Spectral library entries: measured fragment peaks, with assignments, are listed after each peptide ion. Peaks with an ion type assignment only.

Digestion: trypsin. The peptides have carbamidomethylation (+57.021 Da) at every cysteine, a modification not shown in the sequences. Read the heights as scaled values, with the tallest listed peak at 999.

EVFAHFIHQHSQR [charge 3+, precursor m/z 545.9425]
[120.081, 823] [Imm-F] [175.119, 190] [y1] [181.109, 30] [internal AH-CO] [191.118, 66] [internal FA-CO] [201.123, 999] [a2]
[209.104, 182] [internal AH] [211.109, 111] [b2-H2O] [219.114, 36] [internal FA] [225.099, 16] [internal HS] [229.118, 219] [b2]
[251.150, 17] [internal IH] [257.141, 102] [internal HF-CO] [266.124, 27] [internal HQ] [285.135, 184] [internal HF] [286.149, 18] [y2-NH3]
[303.175, 50] [y2] [356.171, 361] [internal FAH] [358.175, 110] [b3-H2O] [390.209, 230] [y3] [398.218, 89] [internal HFI]
[469.255, 72] [internal AHFI] [503.242, 82] [internal FAHF] [510.245, 21] [y4-NH3] [526.274, 35] [internal FIHQ] [527.269, 432] [y4]
[535.279, 20] [internal HFIH] [566.271, 84] [b5-H2O] [638.299, 68] [y5-NH3] [655.326, 324] [y5] [704.355, 19] [y11++]
[713.336, 98] [b6-H2O] [731.351, 21] [b6] [826.424, 90] [b7-H2O] [905.466, 306] [y7] [981.493, 21] [b8]
[1052.541, 243] [y8]
Probability: 0.99

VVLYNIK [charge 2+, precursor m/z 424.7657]
[72.081, 999] [Imm-V] [84.081, 22] [Imm-K-NH3] [86.096, 112] [Imm-L/I] [87.055, 45] [Imm-N] [129.102, 29] [y1-H2O]
[130.086, 18] [y1-NH3] [136.076, 31] [Imm-Y] [147.113, 45] [y1] [171.149, 519] [a2] [199.144, 118] [b2]
[249.160, 30] [internal LY-CO] [260.196, 57] [y2] [277.154, 55] [internal LY] [278.113, 54] [internal YN] [357.213, 24] [y3-NH3]
[374.239, 71] [y3] [391.197, 162] [internal LYN] [520.278, 13] [y4-NH3] [537.302, 72] [y4] [650.386, 152] [y5]
[749.453, 25] [y6]
Probability: 0.99

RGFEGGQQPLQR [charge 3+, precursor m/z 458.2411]
[101.071, 466] [Imm-Q] [102.055, 66] [Imm-E] [112.087, 15] [Imm-R-NH3] [115.050, 96] [internal GG] [120.081, 21] [Imm-F]
[157.109, 15] [y1-H2O] [158.093, 24] [y1-NH3] [175.119, 173] [y1] [183.149, 59] [internal PL-CO] [186.087, 123] [internal GQ]
[197.104, 43] [b2-NH3] [211.144, 46] [internal PL] [214.130, 14] [b2] [242.150, 13] [internal LQ] [243.109, 62] [internal GGQ]
[286.151, 87] [y2-NH3] [303.177, 155] [y2] [333.203, 40] [a3] [339.203, 37] [internal QPL] [361.198, 117] [b3]
[399.235, 14] [y3-NH3] [416.261, 121] [y3] [462.245, 63] [a4] [490.241, 263] [b4] [496.288, 61] [y4-NH3]
[513.314, 999] [y4] [519.268, 42] [a5] [529.250, 54] [b5-H2O] [547.264, 220] [b5] [576.291, 83] [a6]
[586.270, 77] [b6-H2O] [604.283, 334] [b6] [624.344, 103] [y5-NH3] [641.372, 96] [y5] [704.347, 137] [a7]
[732.341, 220] [b7] [752.403, 14] [y6-NH3] [832.403, 39] [a8] [860.395, 52] [b8]
Probability: 0.99